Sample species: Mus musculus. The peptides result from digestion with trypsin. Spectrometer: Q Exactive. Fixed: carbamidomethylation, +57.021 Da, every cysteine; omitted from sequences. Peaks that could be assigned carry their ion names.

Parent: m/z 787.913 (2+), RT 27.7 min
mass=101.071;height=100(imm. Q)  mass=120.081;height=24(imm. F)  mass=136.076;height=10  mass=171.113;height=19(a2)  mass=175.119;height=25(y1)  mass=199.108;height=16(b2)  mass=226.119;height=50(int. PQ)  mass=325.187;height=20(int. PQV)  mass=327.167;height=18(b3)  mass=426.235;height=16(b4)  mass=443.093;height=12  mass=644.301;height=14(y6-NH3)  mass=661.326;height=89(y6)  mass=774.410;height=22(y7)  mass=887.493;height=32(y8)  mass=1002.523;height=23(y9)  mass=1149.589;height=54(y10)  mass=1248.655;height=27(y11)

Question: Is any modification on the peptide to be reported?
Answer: No, nothing to report.

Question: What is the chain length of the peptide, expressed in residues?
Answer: Length: 14 residues.

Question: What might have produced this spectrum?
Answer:
1. TPQVFDLLPSSSQR (prob. 99%)

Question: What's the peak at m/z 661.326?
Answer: At m/z 661.326 the ion is y6, which denotes the last 6 residues (PSSSQR), charge 1+.

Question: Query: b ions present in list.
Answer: b2, b3 and b4.